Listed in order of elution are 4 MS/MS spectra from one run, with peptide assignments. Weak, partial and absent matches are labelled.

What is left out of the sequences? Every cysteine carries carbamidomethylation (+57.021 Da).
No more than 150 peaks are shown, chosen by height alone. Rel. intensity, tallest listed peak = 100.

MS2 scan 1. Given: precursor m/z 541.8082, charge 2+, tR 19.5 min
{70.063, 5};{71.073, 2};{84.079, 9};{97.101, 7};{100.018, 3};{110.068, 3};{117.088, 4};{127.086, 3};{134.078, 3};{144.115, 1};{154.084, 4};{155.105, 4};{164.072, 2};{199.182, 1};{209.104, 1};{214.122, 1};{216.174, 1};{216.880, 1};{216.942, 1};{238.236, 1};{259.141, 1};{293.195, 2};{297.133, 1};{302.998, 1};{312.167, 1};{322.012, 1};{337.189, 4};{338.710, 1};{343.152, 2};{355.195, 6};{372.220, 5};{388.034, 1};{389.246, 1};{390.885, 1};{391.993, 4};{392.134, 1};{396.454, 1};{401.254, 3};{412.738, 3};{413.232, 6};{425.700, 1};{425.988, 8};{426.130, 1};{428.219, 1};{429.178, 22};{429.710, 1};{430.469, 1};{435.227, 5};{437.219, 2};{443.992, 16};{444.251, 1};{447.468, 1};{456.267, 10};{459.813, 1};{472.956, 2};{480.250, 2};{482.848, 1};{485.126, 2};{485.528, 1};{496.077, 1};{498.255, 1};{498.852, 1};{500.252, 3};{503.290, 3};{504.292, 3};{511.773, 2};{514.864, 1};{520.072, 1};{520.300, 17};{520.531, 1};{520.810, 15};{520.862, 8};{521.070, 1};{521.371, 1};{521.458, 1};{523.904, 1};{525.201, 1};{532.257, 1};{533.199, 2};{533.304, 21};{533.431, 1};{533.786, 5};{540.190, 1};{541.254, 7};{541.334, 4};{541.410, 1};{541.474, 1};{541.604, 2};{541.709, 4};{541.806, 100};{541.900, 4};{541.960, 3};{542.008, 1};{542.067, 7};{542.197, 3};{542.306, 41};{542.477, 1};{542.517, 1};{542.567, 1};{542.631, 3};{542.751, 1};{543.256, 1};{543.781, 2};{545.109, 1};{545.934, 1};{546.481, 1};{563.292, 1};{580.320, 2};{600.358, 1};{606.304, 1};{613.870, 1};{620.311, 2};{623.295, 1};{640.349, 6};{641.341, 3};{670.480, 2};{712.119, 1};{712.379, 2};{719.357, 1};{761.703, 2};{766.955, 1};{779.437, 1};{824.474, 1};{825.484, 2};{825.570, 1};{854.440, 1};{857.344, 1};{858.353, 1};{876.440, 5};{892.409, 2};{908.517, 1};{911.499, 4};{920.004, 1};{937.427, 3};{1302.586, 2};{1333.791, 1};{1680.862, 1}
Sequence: K(carb)SLAHGGLTR, probability 0.25; another sequence or form, probability 0.75
Peak assignments:
mz,ion
144.12,a1
259.14,b2
312.17,y6-NH3^2+
355.20,b3-NH3
372.22,b3
389.25,y3
412.74,y8^2+
503.29,y5
533.30,parent-NH3^2+
541.81,parent^2+
563.29,b5-NH3
580.32,b5
620.31,b6-NH3
640.35,y6
824.47,y8
911.50,y9

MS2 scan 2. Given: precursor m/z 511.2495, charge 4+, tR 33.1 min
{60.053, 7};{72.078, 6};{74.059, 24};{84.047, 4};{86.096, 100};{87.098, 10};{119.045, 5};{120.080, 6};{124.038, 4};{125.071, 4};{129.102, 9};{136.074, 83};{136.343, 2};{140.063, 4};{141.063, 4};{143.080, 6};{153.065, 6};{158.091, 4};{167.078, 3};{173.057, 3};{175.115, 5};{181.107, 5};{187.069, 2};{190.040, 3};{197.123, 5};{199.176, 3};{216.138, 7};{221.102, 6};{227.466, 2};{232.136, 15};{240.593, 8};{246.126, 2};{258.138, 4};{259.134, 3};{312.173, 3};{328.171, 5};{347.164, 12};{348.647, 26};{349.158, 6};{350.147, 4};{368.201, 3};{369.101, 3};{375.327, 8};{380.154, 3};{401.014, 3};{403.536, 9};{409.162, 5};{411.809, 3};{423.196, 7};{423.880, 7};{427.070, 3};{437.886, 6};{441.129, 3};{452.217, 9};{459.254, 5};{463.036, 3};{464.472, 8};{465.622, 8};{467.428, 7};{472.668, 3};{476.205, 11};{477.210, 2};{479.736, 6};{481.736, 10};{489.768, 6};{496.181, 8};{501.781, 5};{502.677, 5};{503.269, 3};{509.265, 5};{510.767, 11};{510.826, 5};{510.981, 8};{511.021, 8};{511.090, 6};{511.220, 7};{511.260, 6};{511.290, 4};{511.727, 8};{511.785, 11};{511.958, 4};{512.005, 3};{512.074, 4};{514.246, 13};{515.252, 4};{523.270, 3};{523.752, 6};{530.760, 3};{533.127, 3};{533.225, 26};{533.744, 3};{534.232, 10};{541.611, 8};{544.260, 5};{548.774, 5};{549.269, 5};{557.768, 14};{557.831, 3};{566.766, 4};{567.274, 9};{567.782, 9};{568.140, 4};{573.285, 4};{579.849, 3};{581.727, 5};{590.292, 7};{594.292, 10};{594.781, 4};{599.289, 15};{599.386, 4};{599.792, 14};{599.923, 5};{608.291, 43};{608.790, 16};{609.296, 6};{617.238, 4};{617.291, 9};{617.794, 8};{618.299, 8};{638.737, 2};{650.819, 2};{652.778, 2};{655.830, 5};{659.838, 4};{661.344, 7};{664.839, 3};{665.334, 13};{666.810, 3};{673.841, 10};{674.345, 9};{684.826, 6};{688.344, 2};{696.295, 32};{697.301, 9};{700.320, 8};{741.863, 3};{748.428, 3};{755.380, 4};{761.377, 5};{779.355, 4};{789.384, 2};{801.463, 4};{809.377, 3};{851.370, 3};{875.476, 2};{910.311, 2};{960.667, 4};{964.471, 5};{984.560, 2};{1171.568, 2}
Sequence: GVAHQHTGGLSSTLYGEDGR, probability 0.60; GVAHQHTGGISSTLYGEDGR, probability 0.25
The sequence fits with Ile and with Leu.
Peak assignments, assuming the first:
mz,ion
72.08,imm(V)
74.06,imm(T)
86.10,imm(L/I)
87.10,imm(L/I) M+1
129.10,a2
136.07,imm(Y)
158.09,y1-NH3
175.12,y1
187.07,GE internal
232.14,y2
347.16,y3
348.65,y6^2+
423.20,b9^2+
476.21,y4
477.21,y4 M+1
479.74,b10^2+
514.25,b11-H2O^2+
523.27,b11^2+
533.23,y5
533.74,y10-H2O^2+
534.23,y5 M+1
557.77,b12-H2O^2+
566.77,b12^2+
590.29,y11-H2O^2+
599.29,y11^2+
599.79,y11^2+ M+1
608.29,b13-H2O^2+
608.79,b13-H2O^2+ M+1
609.30,b13-H2O^2+ M+2
617.29,b13^2+
617.79,b13^2+ M+1
618.30,b13^2+ M+2
664.84,b14-H2O^2+
665.33,b14-NH3^2+
673.84,b14^2+
674.35,b14^2+ M+1
696.30,y6
697.30,y6 M+1
755.38,b15^2+
809.38,y7

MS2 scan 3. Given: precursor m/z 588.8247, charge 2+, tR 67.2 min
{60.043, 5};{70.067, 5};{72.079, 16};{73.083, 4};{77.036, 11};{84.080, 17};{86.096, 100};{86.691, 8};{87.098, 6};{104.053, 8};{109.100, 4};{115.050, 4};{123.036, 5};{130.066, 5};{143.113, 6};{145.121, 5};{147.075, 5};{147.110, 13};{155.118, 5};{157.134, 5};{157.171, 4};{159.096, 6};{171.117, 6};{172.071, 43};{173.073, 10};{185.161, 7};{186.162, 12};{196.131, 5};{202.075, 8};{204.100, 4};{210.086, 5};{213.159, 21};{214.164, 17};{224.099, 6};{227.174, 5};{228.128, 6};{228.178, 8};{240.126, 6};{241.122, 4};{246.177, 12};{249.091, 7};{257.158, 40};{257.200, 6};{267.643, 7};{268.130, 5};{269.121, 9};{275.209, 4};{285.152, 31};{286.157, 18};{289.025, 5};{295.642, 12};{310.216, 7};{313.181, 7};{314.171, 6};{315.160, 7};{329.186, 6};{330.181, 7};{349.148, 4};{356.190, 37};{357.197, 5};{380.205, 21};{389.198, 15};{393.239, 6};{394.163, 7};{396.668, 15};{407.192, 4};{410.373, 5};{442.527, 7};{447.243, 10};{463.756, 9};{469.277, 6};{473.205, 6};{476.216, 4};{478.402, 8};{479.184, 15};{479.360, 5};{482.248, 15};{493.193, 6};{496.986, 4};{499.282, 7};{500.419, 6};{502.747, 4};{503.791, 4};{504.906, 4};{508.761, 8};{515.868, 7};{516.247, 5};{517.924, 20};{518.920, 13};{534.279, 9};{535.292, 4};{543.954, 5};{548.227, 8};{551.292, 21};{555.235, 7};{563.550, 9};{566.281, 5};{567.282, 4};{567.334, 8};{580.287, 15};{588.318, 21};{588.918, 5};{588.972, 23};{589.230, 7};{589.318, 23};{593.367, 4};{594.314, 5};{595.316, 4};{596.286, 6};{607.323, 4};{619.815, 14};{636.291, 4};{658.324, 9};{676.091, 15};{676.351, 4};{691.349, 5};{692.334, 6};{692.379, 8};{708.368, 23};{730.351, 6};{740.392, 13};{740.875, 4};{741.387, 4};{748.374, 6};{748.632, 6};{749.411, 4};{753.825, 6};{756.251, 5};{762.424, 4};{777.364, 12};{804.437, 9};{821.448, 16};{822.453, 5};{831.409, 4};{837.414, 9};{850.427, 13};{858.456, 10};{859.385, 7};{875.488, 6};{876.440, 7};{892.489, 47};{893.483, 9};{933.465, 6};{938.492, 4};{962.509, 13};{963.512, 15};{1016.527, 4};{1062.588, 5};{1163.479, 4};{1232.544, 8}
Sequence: (carb)-AGIALNSNFVK, probability 0.90
Modified residues: carbamylation on the N-terminus | Calculated mass: 1175.6299 Da | Cleavages seen: 9 of 10
Peak assignments:
mz,ion
60.04,imm(S)
72.08,imm(V)
84.08,imm(K-NH3)
86.10,imm(L/I)
87.10,imm(L/I) M+1
115.05,b1
147.11,y1
172.07,b2
173.07,b2 M+1
246.18,y2
257.16,a3
285.15,b3
349.15,SNF internal
356.19,b4
393.24,y3
469.28,b5
566.28,b6-NH3
594.31,y5
595.32,y5 M+1
691.35,y6-NH3
708.37,y6
804.44,y7-NH3
821.45,y7
822.45,y7 M+1
892.49,y8
1062.59,y10

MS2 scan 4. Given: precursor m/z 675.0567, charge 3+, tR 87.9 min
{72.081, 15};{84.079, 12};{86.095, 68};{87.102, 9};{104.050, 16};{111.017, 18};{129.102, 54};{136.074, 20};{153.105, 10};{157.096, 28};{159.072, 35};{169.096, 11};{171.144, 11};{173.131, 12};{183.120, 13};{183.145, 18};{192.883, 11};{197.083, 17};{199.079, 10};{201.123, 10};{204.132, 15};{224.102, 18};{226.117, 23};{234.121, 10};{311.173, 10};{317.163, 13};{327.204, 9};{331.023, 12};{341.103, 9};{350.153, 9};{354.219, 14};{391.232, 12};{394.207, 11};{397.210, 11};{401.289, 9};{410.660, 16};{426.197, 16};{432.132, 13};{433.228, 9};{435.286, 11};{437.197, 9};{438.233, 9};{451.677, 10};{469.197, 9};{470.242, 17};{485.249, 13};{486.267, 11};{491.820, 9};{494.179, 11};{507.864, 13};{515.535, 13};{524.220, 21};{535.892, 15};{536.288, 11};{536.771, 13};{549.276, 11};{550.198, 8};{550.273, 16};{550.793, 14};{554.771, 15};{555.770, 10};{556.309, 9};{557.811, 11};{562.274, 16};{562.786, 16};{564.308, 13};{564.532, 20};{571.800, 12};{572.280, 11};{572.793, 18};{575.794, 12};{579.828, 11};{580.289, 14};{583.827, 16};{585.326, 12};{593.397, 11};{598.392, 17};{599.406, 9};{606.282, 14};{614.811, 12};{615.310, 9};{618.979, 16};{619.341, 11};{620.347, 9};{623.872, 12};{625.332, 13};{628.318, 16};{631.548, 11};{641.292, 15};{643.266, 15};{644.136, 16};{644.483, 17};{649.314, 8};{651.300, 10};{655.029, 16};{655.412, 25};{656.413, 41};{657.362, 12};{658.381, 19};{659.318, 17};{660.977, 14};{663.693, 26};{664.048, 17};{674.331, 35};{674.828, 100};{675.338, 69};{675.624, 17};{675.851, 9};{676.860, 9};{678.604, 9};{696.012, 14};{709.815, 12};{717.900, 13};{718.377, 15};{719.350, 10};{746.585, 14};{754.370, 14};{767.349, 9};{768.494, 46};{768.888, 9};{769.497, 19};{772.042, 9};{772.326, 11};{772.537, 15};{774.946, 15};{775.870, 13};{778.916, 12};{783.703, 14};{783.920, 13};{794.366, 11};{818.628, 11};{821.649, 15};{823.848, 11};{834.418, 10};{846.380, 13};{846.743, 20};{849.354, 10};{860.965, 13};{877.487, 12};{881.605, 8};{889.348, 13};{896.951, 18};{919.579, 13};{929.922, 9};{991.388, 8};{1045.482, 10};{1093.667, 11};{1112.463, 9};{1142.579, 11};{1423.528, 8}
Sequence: GVSK(carb)AVENVNTIIGPALIGK, probability 0.40; another sequence or form, probability 0.60
Peak assignments:
mz,ion
72.08,imm(V)
86.10,imm(L/I)
129.10,a2
157.10,b2
204.13,y2
226.12,b3-H2O
397.21,b4-H2O
486.27,b5
491.82,y10^2+
562.79,b11-H2O^2+
571.80,b11^2+
585.33,b6
598.39,y6
619.34,b12-H2O^2+
655.41,y7
768.49,y8
769.50,y8 M+1
1142.58,b11

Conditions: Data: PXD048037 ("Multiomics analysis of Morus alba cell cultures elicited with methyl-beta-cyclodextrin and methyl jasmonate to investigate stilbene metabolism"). Source species: Morus alba. Morus alba cell suspension cultures were elicited with methyl-beta-cyclodextrin plus methyl jasmonate to study stilbene biosynthesis. Elicited and control cultures were sampled over a time course, and label-free proteomics was run at 24, 48 and 72 hours alongside RNA-seq used to reannotate the genome. Sample details: material: suspension culture cells; extract: total protein, phenol extraction, tryptic digest. The digest was prepared with trypsin. These are CID spectra acquired on 6550 iFunnel Q-TOF LC/MS.